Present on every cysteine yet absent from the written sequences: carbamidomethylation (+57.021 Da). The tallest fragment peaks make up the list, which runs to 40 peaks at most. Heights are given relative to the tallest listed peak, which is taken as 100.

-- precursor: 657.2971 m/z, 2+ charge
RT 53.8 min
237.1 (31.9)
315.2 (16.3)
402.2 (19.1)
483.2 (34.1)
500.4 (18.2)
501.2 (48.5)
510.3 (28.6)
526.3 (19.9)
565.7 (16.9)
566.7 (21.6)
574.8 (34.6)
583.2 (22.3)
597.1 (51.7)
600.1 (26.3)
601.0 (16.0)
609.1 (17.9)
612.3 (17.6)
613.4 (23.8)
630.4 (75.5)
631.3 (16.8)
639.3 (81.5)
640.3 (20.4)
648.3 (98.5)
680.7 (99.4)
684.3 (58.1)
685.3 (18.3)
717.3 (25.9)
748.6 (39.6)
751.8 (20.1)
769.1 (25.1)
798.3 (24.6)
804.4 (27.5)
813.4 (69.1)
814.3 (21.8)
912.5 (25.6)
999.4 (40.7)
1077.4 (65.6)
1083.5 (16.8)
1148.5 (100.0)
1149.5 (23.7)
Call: SGVASVESSSGEAF
Estimated confidence: 0.99
Backbone bonds with an ion: 8 of 13
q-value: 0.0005
From protein: Alpha-2-HS-glycoprotein (AHSG, P12763)
Interpreted peaks: y2 at 237.1, b4 at 315.2, b5 at 402.2, b6-H2O at 483.2, b6 at 501.2, y5 at 510.3, y6 at 597.1, b7-H2O at 612.3, b7 at 630.4, b7 M+1 at 631.3, p-H2O^2 at 648.3, y7 at 684.3, y7 M+1 at 685.3, b8 at 717.3, b9 at 804.4, y8 at 813.4, y8 M+1 at 814.3, y9 at 912.5, y10 at 999.4, b12 at 1077.4, b13 at 1148.5, b13 M+1 at 1149.5

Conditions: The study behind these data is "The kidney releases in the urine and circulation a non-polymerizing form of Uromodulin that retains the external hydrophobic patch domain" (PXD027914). The biological material was derived from Homo sapiens. Conditions of this sample: method: Orbitrap Fusion Lumos, chymotrypsin digest, CID. The protease used was chymotrypsin. Peptide fragmentation: CID. Expect fragment mass errors of up to 0.5 m/z.